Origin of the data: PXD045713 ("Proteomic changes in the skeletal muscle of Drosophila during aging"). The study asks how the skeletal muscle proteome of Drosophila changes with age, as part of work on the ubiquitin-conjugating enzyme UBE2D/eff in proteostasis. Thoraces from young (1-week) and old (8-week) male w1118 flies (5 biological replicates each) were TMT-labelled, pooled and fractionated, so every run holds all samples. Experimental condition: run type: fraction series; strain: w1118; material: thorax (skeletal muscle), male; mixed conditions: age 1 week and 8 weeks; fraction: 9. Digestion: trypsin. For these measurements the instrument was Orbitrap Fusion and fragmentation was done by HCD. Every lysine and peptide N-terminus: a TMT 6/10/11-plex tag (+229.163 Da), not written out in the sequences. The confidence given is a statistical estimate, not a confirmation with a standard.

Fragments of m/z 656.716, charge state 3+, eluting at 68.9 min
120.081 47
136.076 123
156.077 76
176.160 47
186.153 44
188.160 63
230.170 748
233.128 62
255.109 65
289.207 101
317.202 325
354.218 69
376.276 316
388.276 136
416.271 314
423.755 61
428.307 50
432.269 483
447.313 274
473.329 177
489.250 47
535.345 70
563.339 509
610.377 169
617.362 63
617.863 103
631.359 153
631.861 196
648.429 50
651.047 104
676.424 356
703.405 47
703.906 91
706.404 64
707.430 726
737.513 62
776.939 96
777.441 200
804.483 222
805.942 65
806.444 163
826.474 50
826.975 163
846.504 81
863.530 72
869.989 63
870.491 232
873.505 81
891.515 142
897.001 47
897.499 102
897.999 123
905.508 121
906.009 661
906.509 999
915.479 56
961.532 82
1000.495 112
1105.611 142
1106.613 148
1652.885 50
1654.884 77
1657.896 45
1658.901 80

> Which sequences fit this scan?
SVFLQSVDRPYAK
Match confidence: 99%

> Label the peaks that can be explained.
whole tag (230.170), y4 (707.430), b3 (563.339), y5++ (432.269), b4 (676.424), b1 (317.202), y1 (376.276), b2 (416.271), y2 (447.313), b5 (804.483), b9++ isotope (631.861), y3 (610.377), b9++ (631.359), b8 isotope (1106.613), b6 (891.515), b8 (1105.611), a2 (388.276), imm(Y) (136.076), a1 (289.207), y11++ (776.939), y6-NH3 (961.532), b6-H2O (873.505), y5-NH3 (846.504), y5 (863.530), a3 (535.345), y4++ (354.218), y5-NH3++ (423.755), y12++ (826.474), a4 (648.429), y10++ (703.405), imm(F) (120.081)

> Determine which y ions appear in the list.
y1, y2, y3, y4, y5, y10, y11 and y12.

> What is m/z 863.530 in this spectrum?
The peak at m/z 863.530 comes from y5, that is, the last 5 residues (RPYAK), charge 1+.